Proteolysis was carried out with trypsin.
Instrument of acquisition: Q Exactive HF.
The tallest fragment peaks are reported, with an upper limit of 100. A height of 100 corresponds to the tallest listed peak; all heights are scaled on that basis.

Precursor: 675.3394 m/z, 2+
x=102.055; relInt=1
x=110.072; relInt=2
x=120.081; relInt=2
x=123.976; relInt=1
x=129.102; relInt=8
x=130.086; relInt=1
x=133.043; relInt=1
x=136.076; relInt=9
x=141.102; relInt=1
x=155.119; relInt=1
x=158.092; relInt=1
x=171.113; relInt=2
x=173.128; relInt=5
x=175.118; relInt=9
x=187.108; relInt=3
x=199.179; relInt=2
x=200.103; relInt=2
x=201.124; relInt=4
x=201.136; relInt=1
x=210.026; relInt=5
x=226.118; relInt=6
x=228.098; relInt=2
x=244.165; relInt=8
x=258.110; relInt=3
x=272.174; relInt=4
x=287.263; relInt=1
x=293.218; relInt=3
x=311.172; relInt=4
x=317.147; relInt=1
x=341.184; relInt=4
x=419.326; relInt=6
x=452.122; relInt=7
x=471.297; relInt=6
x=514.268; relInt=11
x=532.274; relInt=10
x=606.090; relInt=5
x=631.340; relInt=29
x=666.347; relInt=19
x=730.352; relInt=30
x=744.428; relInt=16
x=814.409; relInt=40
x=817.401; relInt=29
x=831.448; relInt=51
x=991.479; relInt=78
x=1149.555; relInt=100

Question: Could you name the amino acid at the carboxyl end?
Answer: Arginine (R).

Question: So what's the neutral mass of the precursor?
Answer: Computed: 1348.664 Da. Method: (m/z − 1.00728) × 2.

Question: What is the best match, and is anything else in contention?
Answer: LSGTC[Carbamidomethyl]SLVEVER (confident)

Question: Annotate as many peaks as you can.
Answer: y10 (1149.555); y8 (991.479); y7 (831.448); y5 (631.340); precursor-H2O^2+ (666.347); y6 (744.428); y4-H2O (514.268); y4 (532.274); y1 (175.118); a2 (173.128); b4-H2O (341.184); b2 (201.124); immonium C(cam) (133.043); immonium E (102.055); y1-NH3 (158.092)

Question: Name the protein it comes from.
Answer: Chloroplast RNase J variant 1 (RNJ1, B2YFW5), residues 654 to 665.

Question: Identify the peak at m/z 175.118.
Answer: It is y1 at m/z 175.118: the last residue (R), charge 1+.

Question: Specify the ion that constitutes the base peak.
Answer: m/z 1149.555, ion y10, the last 10 residues (GTCSLVEVER), charge 1+.